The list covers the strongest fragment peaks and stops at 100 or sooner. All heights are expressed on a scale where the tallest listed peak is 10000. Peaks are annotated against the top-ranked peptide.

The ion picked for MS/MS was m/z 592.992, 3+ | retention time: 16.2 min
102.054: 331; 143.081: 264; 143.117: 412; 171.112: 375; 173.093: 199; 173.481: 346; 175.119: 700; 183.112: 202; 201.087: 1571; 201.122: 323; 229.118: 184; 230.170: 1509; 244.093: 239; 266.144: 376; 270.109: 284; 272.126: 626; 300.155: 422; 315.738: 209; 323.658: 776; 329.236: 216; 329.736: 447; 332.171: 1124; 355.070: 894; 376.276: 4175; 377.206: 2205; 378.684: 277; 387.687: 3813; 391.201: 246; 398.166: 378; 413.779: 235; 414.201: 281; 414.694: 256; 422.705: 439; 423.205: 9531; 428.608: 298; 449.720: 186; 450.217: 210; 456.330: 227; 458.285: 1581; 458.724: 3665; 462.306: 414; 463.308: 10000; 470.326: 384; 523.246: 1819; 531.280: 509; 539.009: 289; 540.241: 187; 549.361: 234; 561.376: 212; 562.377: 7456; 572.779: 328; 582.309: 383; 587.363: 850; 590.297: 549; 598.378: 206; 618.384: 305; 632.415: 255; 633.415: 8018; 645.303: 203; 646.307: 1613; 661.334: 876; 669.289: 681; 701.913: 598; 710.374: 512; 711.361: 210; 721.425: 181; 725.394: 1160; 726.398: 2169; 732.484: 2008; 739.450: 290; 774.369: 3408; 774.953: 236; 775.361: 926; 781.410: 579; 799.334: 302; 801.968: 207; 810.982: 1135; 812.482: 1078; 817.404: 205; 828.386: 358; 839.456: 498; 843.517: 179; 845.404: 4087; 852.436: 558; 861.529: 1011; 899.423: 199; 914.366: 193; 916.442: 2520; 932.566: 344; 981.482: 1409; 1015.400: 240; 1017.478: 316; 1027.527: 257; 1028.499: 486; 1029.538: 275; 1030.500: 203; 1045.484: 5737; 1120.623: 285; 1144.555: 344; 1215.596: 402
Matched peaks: 376.276 y1 +K[+229.1629], 463.308 y2 +S, 562.377 y3 +V, 633.415 y4 +A, 732.484 y5 +V, 861.529 y6 +E, 932.566 y7 +A, 377.206 b1 +[+229.1629]-M[+15.9949], 531.280 b3 +PG, 646.307 b4 +D, 774.369 b5 +Q, 845.404 b6 +A, 916.442 b7 +A, 1045.484 b8 +E, 1144.555 b9 +V, 1215.596 b10 +A, 843.517 y6-H2O, 582.309 b4-CH4SO, 710.374 b5-CH4SO, 781.410 b6-CH4SO, 828.386 b6-NH3, 899.423 b7-NH3, 981.482 b8-CH4SO, 817.404 a6, 143.081 int AA, 143.117 int VA-CO, 171.112 int VA, 173.093 int AE-CO, 201.087 int AE, 201.122 int EV-CO, 229.118 int EV, 244.093 int DQ, 270.109 int PGD, 272.126 int AAE, 300.155 int AEV, 398.166 int PGDQ, 540.241 int PGDQAA, 102.054 imm. E, 230.170 intact tag
Peptide call: [+229.1629]-M[+15.9949]PGDQAAEVAVSK[+229.1629]
P(correct): 99%
Intensity explained: 59% | Bonds covered: 11 of 12 | Residues the ladder does not order: P2-G3

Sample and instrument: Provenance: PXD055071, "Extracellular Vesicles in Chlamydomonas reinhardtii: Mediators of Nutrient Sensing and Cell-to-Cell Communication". In terms of species, the sample is from Chlamydomonas reinhardtii. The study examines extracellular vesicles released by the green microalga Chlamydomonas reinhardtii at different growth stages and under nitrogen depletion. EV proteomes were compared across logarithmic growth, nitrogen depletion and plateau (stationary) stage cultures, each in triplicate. Conditions of this sample: material: extracellular vesicles from culture medium. Proteolysis: trypsin. Note that the data were acquired on Orbitrap Fusion with HCD fragmentation.